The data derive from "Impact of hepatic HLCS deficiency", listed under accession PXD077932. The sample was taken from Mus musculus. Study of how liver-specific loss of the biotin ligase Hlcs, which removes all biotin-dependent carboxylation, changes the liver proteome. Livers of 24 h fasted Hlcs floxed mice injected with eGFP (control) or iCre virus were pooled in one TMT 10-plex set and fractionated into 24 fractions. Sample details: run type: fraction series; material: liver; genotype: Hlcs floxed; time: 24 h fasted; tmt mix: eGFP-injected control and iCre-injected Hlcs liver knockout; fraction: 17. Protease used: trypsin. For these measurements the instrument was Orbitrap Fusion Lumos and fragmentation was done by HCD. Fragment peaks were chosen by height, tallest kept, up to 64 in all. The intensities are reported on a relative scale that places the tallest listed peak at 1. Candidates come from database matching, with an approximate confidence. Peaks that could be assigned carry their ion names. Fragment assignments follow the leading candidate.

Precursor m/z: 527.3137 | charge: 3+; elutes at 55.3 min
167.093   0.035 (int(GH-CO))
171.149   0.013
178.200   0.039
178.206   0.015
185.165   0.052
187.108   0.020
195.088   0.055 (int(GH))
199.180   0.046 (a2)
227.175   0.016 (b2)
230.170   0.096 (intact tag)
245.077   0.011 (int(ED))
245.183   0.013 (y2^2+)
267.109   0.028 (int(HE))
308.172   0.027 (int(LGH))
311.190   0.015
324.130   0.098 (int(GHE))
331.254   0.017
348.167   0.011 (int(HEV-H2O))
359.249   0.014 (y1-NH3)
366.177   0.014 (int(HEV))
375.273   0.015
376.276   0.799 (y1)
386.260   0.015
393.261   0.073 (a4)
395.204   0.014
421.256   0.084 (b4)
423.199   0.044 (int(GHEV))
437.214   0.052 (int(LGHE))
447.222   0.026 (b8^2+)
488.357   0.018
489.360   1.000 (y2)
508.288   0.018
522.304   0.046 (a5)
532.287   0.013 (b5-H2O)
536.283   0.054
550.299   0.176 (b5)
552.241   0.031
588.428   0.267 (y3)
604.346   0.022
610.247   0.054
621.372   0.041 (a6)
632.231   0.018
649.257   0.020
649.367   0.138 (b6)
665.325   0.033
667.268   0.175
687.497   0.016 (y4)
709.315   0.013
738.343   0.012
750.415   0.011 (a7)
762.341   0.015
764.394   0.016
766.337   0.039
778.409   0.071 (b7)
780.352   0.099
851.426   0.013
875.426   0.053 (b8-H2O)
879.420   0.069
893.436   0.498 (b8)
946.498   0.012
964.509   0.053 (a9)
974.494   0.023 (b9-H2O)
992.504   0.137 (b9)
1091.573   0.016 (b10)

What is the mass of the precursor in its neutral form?
1578.919 Da, found by subtracting 1.00728 from the m/z and multiplying the difference by 3.

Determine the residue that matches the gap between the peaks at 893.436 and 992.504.
The difference is 99.068, which corresponds to valine (V), residue mass 99.068.

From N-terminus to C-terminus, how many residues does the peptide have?
It has 12 residues.

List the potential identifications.
LLGHEVEDVVIK[TMT6plex]
Confidence: almost certain

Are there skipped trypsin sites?
Missed cleavages: none.